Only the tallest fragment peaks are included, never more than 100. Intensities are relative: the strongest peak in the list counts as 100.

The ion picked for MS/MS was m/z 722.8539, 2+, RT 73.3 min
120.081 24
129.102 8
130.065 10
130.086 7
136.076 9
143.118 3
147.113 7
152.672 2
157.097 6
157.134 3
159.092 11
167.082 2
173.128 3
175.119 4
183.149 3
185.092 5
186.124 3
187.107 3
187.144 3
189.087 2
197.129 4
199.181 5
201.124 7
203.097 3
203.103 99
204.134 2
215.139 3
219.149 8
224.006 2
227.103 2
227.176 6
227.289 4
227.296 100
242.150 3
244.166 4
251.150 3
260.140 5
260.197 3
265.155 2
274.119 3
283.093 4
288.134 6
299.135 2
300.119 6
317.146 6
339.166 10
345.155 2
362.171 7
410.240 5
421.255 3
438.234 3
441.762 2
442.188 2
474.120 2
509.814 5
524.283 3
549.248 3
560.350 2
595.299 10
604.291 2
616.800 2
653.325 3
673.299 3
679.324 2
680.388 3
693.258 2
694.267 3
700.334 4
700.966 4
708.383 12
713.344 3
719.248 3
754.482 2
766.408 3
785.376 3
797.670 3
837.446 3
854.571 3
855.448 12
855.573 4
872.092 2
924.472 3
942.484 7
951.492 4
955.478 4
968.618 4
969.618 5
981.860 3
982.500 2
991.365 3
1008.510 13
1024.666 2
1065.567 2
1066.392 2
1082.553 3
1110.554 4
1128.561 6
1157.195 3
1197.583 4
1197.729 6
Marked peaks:
m/z 203.103: y2 +PS
m/z 317.146: y3 +N
m/z 288.134: b2 +TW
m/z 345.155: b3 +G
m/z 595.299: b5 +LH
m/z 708.383: b6 +L
m/z 855.448: b7 +F
m/z 942.484: b8 +S
m/z 1128.561: b9 +W
m/z 185.092: y2-H2O
m/z 299.135: y3-H2O
m/z 300.119: y3-NH3
m/z 837.446: b7-H2O
m/z 924.472: b8-H2O
m/z 1110.554: b9-H2O
m/z 260.140: a2
m/z 680.388: a6
m/z 421.255: internal-GLHL
m/z 120.081: imm(F)
m/z 159.092: imm(W)
Peptide: TWGLHLFSWNPS 99%
Modifications: none | Matched intensity: 36% | Backbone bonds with an ion: 8 of 11 | From protein: Lactadherin (MFGE8, Q08431) | Location: 254-265 | Termini: one end was not made by the enzyme | Order taken from the database: T1-W2, L4-H5, P11-S12

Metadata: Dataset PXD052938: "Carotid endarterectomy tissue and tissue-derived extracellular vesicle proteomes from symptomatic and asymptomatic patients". Sample origin: Homo sapiens. The peptides result from digestion with trypsin. Spectra were recorded on Orbitrap Exploris 480 using HCD fragmentation.